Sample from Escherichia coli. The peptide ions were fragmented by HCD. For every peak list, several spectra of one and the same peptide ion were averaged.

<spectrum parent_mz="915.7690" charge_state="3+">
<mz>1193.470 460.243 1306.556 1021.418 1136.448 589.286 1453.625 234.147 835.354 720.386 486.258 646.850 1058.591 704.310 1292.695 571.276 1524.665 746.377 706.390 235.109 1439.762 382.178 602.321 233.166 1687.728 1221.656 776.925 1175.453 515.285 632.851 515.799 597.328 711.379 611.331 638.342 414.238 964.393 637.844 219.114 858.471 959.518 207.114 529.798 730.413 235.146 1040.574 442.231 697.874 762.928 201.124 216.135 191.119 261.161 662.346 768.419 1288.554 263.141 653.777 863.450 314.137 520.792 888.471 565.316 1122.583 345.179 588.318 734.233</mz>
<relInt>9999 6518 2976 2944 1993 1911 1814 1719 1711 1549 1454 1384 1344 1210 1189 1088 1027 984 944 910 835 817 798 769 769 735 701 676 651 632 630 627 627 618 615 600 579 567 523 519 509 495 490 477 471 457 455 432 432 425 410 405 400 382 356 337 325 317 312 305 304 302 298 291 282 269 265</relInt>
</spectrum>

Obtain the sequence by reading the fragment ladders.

The precursor is at m/z 915.7690, its charge is 3+, and its neutral mass is 2744.285 Da.

Here is the y series, read from the C-terminus and starting from water plus a proton (19.018):
y2 234.147: +215.129 = maybe K + S; order not shown
y4 460.243: +226.096 = maybe E + P; order not shown
y5 589.286: +129.043 = E
y6 704.310: +115.024 = D
y7 835.354: +131.044 = M
y8 964.393: +129.039 = E
y9 1021.418: +57.025 = G
y10 1136.448: +115.030 = D
y11 1193.470: +57.022 = G
y12 1306.556: +113.086 = L/I
y13 1453.625: +147.069 = F
y14 1524.665: +71.040 = A
y15 1687.728: +163.063 = Y
The gap from the last y ion to the whole peptide (MH+) is 1057.56, which corresponds to a gap (residues unknown)

b-ion ladder, read starting at the N-terminus, from a single proton (1.007):
b 414.238: +413.231 = a gap (residues unknown)
b 515.285: +101.047 = T
b 602.321: +87.036 = S
b 730.413: +128.092 = K
b 858.471: +128.058 = Q
b 959.518: +101.047 = T
b 1058.591: +99.073 = V
b 1221.656: +163.065 = Y
b 1292.695: +71.039 = A
b 1439.762: +147.067 = F

These steps get as far as [413.231 Da]TSKQTVYAFLGDGEMDE[226.096 Da][215.129 Da], leaving the gaps open. L = Leu or Ile.

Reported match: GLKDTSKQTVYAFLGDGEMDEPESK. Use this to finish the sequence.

413.231 Da is GLKD, whose residues add up to 413.227.
226.096 Da is PE, whose residues add up to 226.095.
215.129 Da is SK, whose residues add up to 215.127.
Peptide mass: 2744.285 Da (calculated).

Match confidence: confident
Assigned peaks: 191.12 internal-AF-CO, 201.12 internal-TV, 207.11 internal-YA-CO, 216.14 y2-H2O, 219.11 internal-AF, 233.17 internal-FL-CO, 234.15 y2, 235.11 internal-YA, 235.15 internal-VY-CO, 261.16 internal-FL, 263.14 internal-VY, 314.14 internal-PES, 345.18 y3-H2O, 382.18 internal-YAF, 414.24 b4, 442.23 y4-H2O, 460.24 y4, 515.29 b5, 520.79 b10-H2O++, 529.80 b10++, 571.28 y5-H2O, 589.29 y5, 602.32 b6, 611.33 b11++, 637.84 b12-H2O++, 638.34 b12-NH3++, 646.85 b12++, 653.78 y12++, 704.31 y6, 711.38 b13-H2O++, 720.39 b13++, 730.41 b7, 768.42 b14-NH3++, 776.93 b14++, 835.35 y7, 858.47 b8, 959.52 b9, 964.39 y8, 1021.42 y9, 1040.57 b10-H2O, 1058.59 b10, 1136.45 y10, 1175.45 y11-H2O, 1193.47 y11, 1221.66 b11, 1288.55 y12-H2O, 1292.70 b12, 1306.56 y12, 1439.76 b13, 1453.63 y13, 1524.67 y14, 1687.73 y15